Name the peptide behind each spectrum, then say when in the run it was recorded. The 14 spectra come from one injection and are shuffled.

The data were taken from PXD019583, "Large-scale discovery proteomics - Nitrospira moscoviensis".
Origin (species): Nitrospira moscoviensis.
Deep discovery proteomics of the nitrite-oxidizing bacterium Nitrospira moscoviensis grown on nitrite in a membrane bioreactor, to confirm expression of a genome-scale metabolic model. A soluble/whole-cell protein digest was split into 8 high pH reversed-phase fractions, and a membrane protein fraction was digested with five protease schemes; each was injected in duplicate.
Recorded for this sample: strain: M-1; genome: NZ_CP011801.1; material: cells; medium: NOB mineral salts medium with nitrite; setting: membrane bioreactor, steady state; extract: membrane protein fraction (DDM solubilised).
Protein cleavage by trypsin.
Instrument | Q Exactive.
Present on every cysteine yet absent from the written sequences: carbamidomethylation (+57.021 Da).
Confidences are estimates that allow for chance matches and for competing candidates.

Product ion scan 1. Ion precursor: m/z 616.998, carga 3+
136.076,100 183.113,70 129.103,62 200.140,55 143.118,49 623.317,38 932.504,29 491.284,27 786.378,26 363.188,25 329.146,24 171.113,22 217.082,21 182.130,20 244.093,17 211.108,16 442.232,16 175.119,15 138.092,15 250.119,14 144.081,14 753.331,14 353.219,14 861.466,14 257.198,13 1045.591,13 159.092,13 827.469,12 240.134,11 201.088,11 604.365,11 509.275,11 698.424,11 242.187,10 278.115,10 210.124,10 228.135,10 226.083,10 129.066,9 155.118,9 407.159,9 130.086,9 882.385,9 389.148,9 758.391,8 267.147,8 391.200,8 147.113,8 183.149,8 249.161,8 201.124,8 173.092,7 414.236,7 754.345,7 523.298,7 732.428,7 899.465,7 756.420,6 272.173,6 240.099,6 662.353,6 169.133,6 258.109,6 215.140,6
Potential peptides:
  QVGLENYLAEQIKKES, firm, 99%
Ions assigned:
immonium Y 136.076
a2 200.140
int GL-28 143.118
b6-18 623.317
y8 932.504
y4 491.284
b7-18 786.378
y3 363.188
int AEQ 329.146
int GL 171.113
y2-18 217.082
int EN 244.093
b2-17 211.108
int LAEQ 442.232
int NY-28 250.119
y7 861.466
int KK 257.198
y9 1045.591
int AE 201.088
y5 604.365
b5-18 509.275
int IK 242.187
int NY 278.115
b2-18 210.124
b2 228.135
int EN-18 226.083
int ENY 407.159
int ENY-18 389.148
b3-18 267.147
int NYL 391.200
y3-18^2 173.092
y9^2 523.298
y6 732.428
b8-18 899.465
int EQ-18 240.099
int EQ 258.109
tR = 29.6 min

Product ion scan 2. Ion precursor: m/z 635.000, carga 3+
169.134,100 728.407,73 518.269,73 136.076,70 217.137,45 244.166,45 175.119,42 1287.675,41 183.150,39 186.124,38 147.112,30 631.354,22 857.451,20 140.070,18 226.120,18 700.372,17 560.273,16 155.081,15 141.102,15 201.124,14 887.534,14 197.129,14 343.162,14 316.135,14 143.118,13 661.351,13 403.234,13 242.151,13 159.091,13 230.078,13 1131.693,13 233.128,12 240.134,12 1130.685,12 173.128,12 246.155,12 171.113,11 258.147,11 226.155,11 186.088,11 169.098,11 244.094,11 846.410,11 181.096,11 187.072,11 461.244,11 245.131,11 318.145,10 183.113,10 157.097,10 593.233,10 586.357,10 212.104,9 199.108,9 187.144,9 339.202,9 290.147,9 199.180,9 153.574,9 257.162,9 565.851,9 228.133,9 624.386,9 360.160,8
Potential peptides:
  LMDAGKPYGIEPIGSQAR, firm, 99%
Ions assigned:
y7 728.407
y5 518.269
immonium Y 136.076
a2 217.137
y1 175.119
y12 1287.675
y6 631.354
y8 857.451
int PYGIE 560.273
int IGS-18 240.134
y2 246.155
int IGS 258.147
int DAG 244.094
y4 461.244
b2 245.131
int PYG 318.145
int AGK 257.162
b3 360.160
tR = 21.8 min

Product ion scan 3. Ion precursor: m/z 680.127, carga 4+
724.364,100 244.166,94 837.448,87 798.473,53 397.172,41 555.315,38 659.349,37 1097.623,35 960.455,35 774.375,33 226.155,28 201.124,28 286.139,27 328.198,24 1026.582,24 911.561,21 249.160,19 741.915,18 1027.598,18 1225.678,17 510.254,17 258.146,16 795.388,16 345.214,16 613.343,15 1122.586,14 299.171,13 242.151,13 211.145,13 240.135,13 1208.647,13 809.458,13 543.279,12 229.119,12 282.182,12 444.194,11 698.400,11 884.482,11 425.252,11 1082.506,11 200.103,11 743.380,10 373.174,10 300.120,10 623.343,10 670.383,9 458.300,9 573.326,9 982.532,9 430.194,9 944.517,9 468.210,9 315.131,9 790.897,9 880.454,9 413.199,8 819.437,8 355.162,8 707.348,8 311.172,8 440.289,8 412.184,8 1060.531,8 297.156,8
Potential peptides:
  KQAPPSDLLGDLSGLQADLPKDLTPK, firm, 99%
Ions assigned:
b7 724.364
y2 244.166
b8 837.448
y7 798.473
int PPSD 397.172
y5-18 555.315
y10 1097.623
y2-18 226.155
int LS 201.124
int LGD 286.139
b3 328.198
y9 1026.582
y8 911.561
y14^2 741.915
y11 1225.678
int PPSDL 510.254
int LSG 258.146
y3 345.214
y11^2 613.343
b11 1122.586
int GLQ 299.171
int LQ 242.151
int LP 211.145
b2-17 240.135
y11-17 1208.647
a8 809.458
int DL 229.119
y13^2 698.400
y17^2 884.482
b4 425.252
int QA 200.103
int GDLS 373.174
int PSD 300.120
int PPSDLL 623.343
y4 458.300
y5 573.326
int QAD 315.131
b8-18 819.437
b3-17 311.172
y4-18 440.289
int QAP 297.156
tR = 36.1 min

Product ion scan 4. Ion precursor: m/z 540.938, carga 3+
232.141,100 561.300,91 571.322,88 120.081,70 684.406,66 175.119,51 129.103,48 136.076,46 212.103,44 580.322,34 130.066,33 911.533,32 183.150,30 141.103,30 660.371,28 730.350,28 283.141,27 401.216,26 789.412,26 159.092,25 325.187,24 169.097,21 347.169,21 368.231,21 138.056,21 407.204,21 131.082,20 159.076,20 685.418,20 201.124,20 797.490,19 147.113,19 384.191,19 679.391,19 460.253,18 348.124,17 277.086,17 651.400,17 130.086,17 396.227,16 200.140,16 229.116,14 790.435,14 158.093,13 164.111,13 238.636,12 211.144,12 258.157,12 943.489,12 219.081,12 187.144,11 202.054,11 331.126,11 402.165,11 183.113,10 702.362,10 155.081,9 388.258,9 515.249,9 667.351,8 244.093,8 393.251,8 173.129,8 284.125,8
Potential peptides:
  ASQDLVAM[+15.9949]EVTLDGR, firm, 99%
Ions assigned:
y2 232.141
y5 561.300
y1 175.119
y6 660.371
y7 789.412
y3 347.169
a2 131.082
b2 159.076
y4 460.253
int AM[+15.9949]E 348.124
y1-17 158.093
y9-64 943.489
int SQD 331.126
b4 402.165
b5 515.249
Further peaks fit a co-eluting peptide: APNLLGLPER (2+, m/z 540.31): b2 169.097, b3 283.141, b4 396.227, y3 401.216, y5 571.322, y6 684.406, y7 797.490, y8 911.533
tR = 23.9 min

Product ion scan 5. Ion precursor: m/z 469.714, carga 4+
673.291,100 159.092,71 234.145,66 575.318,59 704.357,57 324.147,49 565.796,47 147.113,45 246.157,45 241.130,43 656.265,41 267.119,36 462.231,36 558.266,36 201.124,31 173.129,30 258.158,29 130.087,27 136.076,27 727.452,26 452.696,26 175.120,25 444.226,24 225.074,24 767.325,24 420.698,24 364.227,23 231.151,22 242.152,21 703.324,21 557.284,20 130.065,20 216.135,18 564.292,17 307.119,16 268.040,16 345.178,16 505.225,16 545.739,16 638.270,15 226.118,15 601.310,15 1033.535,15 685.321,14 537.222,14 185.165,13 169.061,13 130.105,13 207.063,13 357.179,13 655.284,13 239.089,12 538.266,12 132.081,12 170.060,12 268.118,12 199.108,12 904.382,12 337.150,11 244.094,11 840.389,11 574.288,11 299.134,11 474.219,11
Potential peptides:
  TREGNDLWHEM[+15.9949]QESK, firm, 99%
Ions assigned:
b6 673.291
immonium W 159.092
y2 234.145
int WH 324.147
y1 147.113
b2-17 241.130
b6-17 656.265
b5 558.266
b2 258.158
y1-17 130.087
y7^2 452.696
b4 444.226
y6 767.325
y7-64^2 420.698
y6-64 703.324
y2-18 216.135
y3-18 345.178
b12^3 505.225
y8^2 545.739
y5 638.270
y8-17^2 537.222
b6-18 655.284
y7 904.382
b6^2 337.150
y7-64 840.389
y5-64 574.288
y4-17 474.219
Further peaks fit a co-eluting peptide: KFPSNKELSEAR (3+, m/z 469.25): y1 175.120, y2 246.157, y4 462.231, y5 575.318, y6 704.357, y9 1033.535
tR = 11.6 min

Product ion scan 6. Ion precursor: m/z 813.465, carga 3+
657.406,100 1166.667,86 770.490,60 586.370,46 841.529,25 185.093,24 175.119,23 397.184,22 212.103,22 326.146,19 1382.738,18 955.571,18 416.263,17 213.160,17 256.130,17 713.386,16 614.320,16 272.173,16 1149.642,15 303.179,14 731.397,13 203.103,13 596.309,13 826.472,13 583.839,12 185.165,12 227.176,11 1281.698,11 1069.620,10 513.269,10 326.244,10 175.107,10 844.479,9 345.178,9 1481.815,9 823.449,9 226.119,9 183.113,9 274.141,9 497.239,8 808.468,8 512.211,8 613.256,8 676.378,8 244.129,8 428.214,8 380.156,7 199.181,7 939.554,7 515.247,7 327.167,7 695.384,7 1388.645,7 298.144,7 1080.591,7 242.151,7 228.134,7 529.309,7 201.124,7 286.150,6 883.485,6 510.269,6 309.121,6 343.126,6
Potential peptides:
  TTAATSVVLLVTDPNNAIAGLIQR, firm, 99%
Ions assigned:
y6 657.406
y11 1166.667
y7 770.490
y5 586.370
y8 841.529
b2-18 185.093
y1 175.119
int PNNA 397.184
int PN 212.103
int PNN 326.146
y13 1382.738
y9 955.571
y3 416.263
int VL 213.160
b3-18 256.130
b8-18 713.386
b7-18 614.320
y11-17 1149.642
y2 303.179
b8 731.397
b2 203.103
b9-18 826.472
y11^2 583.839
int VL-28 185.165
int LL 227.176
y12 1281.698
y10 1069.620
int VLL 326.244
a2 175.107
b9 844.479
b4 345.178
y14 1481.815
int TAA-18 226.119
int VT-18 183.113
b3 274.141
int TAA 244.129
b5-18 428.214
int LL-28 199.181
b10-18 939.554
b6-18 515.247
b4-18 327.167
int IQ 242.151
int VT 201.124
y2-17 286.150
int PNNAI 510.269
tR = 39.3 min

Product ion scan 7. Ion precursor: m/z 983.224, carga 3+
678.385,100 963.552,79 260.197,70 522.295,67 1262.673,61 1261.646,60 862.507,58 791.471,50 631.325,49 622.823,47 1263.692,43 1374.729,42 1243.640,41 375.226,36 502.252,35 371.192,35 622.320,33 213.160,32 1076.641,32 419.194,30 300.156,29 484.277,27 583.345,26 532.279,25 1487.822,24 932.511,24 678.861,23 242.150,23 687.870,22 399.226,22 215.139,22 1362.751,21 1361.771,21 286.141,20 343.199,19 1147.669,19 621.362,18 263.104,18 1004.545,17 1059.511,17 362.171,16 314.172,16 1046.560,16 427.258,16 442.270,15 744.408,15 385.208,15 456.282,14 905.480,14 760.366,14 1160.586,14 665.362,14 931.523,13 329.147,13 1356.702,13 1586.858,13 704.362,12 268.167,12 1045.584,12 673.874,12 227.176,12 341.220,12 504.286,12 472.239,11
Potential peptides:
  ALGEIVKGYDNTILVVDAITALGVFDIK, firm, 99%
Ions assigned:
y6 678.385
y9 963.552
y2 260.197
y4 522.295
b12 1261.646
y8 862.507
y7 791.471
b12^2 631.325
b12-17^2 622.823
b13 1374.729
b12-18 1243.640
y3 375.226
b4 371.192
b12-18^2 622.320
int IV 213.160
y10 1076.641
int GVFD 419.194
int LGE 300.156
b5 484.277
b6 583.345
b14 1487.822
b13-18^2 678.861
b3 242.150
b13^2 687.870
int GEIV 399.226
int TI 215.139
y13 1361.771
int VDA 286.141
a4 343.199
y11 1147.669
y5 621.362
int FD 263.104
int VFD 362.171
int VVD 314.172
b10 1046.560
int LVVD 427.258
int NTIL 442.270
b14^2 744.408
int VVDA 385.208
a5 456.282
b11 1160.586
b9 931.523
b13-18 1356.702
b15 1586.858
int IL 227.176
int ALGV 341.220
y4-18 504.286
tR = 41.6 min

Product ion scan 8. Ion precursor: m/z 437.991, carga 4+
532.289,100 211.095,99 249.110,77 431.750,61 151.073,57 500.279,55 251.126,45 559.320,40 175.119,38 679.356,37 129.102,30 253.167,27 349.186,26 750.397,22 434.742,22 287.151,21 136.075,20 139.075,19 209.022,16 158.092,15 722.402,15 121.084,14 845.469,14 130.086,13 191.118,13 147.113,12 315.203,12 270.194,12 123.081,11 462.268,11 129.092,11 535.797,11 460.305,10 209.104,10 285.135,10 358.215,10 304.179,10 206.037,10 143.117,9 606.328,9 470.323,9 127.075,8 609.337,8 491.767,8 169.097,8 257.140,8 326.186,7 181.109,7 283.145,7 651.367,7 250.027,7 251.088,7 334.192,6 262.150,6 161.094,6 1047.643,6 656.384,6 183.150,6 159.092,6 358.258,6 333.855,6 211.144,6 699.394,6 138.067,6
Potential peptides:
  LRFDFAHFRPLSSR, firm, 99%
Ions assigned:
b4 532.289
y7^2 431.750
y8^2 500.279
y5 559.320
y1 175.119
b5 679.356
b2-17 253.167
y3 349.186
b6 750.397
y1-17 158.092
a6 722.402
y7-17 845.469
b2 270.194
y4 462.268
y9^2 535.797
int AH 209.104
int HF 285.135
y6^2 358.215
int RF 304.179
y10^2 609.337
y8-17^2 491.767
int HF-28 257.140
int AH-28 181.109
a5 651.367
y8^3 iso1 334.192
y2 262.150
int PL-28 183.150
y8^3 333.855
int PL 211.144
tR = 26.2 min

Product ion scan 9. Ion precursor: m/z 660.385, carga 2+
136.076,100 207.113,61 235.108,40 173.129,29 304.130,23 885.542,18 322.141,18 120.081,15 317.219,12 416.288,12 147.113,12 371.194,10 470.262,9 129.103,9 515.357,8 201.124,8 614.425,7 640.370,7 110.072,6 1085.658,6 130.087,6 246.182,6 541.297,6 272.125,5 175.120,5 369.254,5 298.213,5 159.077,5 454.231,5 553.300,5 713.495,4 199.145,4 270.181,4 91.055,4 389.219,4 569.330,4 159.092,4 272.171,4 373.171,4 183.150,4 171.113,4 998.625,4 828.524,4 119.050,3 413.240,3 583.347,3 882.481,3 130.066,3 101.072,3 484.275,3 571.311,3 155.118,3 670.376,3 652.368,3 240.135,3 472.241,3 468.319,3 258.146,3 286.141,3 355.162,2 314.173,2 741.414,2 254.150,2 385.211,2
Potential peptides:
  YASLGDVVVVAVK, firm, 99%
Ions assigned:
immonium Y 136.076
a2 207.113
b2 235.108
int SL-28 173.129
b3-18 304.130
y9 885.542
b3 322.141
y3 317.219
y4 416.288
y1 147.113
int GDVV 371.194
y1-18 129.103
y5 515.357
int SL 201.124
y6 614.425
y11 1085.658
y1-17 130.087
y2 246.182
int GDV 272.125
int VVV 298.213
int AS 159.077
y7 713.495
int VV 199.145
int VVA 270.181
int SLGD 373.171
int LG 171.113
y10 998.625
y8 828.524
int DVVV 413.240
int SLG-18 240.135
int SLG 258.146
int LGD 286.141
int DVV 314.173
int LGDV 385.211
tR = 28.3 min

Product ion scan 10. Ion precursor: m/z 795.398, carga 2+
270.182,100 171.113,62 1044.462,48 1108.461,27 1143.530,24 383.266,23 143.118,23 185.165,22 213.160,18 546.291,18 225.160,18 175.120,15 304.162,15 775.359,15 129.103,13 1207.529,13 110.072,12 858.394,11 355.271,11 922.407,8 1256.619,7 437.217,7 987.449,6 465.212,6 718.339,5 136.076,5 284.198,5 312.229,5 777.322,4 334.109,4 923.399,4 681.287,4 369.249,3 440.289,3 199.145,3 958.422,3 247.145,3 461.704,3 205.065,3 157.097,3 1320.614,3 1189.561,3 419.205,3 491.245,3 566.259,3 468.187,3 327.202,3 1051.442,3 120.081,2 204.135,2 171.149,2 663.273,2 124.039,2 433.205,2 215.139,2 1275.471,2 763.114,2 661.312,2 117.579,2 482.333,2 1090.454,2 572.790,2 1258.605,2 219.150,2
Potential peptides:
  AVVIVGEM[+15.9949]GGDLEER, firm, 99%
Ions assigned:
b3 270.182
b2 171.113
y10-64 1044.462
y10 1108.461
y11-64 1143.530
b4 383.266
a2 143.118
int VI-28 185.165
int VI 213.160
y4 546.291
y1 175.120
y2 304.162
y7 775.359
int VG-28 129.103
y11 1207.529
y8-64 858.394
a4 355.271
y12-64 1256.619
y6 718.339
int VVI 312.229
int GEM[+15.9949] 334.109
int VIVG 369.249
int VV 199.145
y8^2 461.704
int M[+15.9949]G 205.065
int VG 157.097
y12 1320.614
y9 1051.442
int VV-28 171.149
y3 433.205
y5 661.312
b5 482.333
y10-18 1090.454
tR = 21.1 min

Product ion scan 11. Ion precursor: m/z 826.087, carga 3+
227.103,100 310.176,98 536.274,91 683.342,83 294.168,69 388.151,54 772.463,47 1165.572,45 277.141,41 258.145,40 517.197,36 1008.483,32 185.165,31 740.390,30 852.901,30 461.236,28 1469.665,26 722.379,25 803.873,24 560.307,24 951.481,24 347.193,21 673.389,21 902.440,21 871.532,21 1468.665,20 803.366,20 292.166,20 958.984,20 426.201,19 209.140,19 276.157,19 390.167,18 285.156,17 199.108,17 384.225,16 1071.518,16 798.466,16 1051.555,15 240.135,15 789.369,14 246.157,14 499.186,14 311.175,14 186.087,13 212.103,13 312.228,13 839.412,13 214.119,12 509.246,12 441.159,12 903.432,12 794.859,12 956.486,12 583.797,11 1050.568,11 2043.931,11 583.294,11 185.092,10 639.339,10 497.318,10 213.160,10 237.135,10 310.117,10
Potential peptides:
  HRPTFTPNVDMGDHVVIVNAEK, firm, 99%
Ions assigned:
b2 294.168
y7 772.463
b10 1165.572
b2-17 277.141
y2-18 258.145
b6 740.390
b15^2 852.901
y4 461.236
b13 iso1 1469.665
b6-18 722.379
b14^2 iso1 803.873
y5 560.307
b8 951.481
y3 347.193
y6 673.389
b16^2 902.440
y8 871.532
b13 1468.665
b14^2 803.366
b17^2 958.984
int PNVD 426.201
y2 276.157
int VNA 285.156
int PNV 311.175
int VVI 312.228
int MGDH 441.159
b14-17^2 794.859
b10^2 iso1 583.797
b9 1050.568
b10^2 583.294
b5 639.339
int GDH 310.117
tR = 22.1 min

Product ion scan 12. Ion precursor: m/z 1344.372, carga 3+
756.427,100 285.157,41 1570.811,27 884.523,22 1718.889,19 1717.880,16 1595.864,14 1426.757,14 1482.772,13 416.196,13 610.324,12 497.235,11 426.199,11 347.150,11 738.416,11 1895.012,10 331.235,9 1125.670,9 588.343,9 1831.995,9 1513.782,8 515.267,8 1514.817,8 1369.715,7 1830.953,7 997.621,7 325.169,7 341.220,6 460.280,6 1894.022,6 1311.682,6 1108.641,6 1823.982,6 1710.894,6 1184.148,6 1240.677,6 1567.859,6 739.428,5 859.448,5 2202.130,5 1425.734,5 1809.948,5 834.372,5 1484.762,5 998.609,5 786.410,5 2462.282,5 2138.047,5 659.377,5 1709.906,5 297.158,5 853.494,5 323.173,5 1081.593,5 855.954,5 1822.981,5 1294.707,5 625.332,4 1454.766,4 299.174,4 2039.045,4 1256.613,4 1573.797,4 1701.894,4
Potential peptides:
  GNIMVDLNNERLLINLASGYLFGSGEDQLKPAGAEALK, firm, 99%
Ions assigned:
y8 756.427
b3 285.157
y16 1570.811
y9 884.523
y17 iso1 1718.889
y17 1717.880
b14 1595.864
y14 1426.757
b13 1482.772
b4 416.196
int PAGAEA 497.235
int PAGAE 426.199
y8-18 738.416
b17 iso1 1895.012
y3 331.235
y11 1125.670
y6 588.343
y15 1513.782
b5 515.267
b12 1369.715
y18 1830.953
y10 997.621
int LIN 341.220
y4 460.280
b17 1894.022
y11-17 1108.641
b16 iso1 1823.982
y12 1240.677
a14 1567.859
y17^2 859.448
y21 2138.047
y7 659.377
b15 1709.906
int PAGA 297.158
b16 1822.981
int NLA 299.174
b11 1256.613
tR = 39.9 min

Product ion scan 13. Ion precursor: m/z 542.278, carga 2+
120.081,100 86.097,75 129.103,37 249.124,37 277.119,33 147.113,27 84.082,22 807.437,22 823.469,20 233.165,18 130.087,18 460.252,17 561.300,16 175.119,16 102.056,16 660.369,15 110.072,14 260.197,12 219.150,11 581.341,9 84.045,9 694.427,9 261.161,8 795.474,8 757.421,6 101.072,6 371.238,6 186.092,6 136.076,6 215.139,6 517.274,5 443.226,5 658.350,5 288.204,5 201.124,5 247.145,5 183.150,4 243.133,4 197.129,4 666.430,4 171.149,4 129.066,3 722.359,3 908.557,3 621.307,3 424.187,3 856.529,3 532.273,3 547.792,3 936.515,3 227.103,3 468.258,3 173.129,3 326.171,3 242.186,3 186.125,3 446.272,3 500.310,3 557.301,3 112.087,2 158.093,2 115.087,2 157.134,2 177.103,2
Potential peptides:
  FEFVTPSTR, firm, 99%
Ions assigned:
immonium F 120.081
a2 249.124
b2 277.119
y7 807.437
y4 460.252
y5 561.300
y1 175.119
immonium E 102.056
y6 660.369
immonium E-18 84.045
y4-17 443.226
b3 424.187
immonium R-17 112.087
y1-17 158.093
tR = 21.9 min

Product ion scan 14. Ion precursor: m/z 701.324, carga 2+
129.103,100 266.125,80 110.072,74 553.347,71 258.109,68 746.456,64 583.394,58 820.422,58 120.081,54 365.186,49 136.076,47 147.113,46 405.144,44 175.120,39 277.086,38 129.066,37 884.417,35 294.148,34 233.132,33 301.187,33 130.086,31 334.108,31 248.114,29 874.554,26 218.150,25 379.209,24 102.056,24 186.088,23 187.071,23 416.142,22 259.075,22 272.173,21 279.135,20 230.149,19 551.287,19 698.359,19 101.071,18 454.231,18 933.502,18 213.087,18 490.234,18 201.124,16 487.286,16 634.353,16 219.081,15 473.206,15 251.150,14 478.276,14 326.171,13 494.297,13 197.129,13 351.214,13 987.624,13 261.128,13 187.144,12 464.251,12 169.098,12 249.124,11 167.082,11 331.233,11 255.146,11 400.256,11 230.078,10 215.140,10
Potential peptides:
  AGEM[+15.9949]IGEFSVAM[+15.9949]K, firm, 99%
Ions assigned:
y1-18 129.103
b3 258.109
y8-64 820.422
immonium F 120.081
y3 365.186
y1 147.113
b4 405.144
b2 129.066
y8 884.417
y2 294.148
y3-64 301.187
y1-17 130.086
int GEM[+15.9949] 334.108
immonium E 102.056
y2-64 230.149
y5 551.287
y6 698.359
a2 101.071
b5-64 454.231
y9-64 933.502
y5-64 487.286
y6-64 634.353
y4 464.251
y4-64 400.256
Further peaks fit a co-eluting peptide: ANDDLKYPLVVR (2+, m/z 701.89): y1 175.120, b2 186.088, b4 416.142, y5 583.394, y6 746.456, y7 874.554
tR = 20.3 min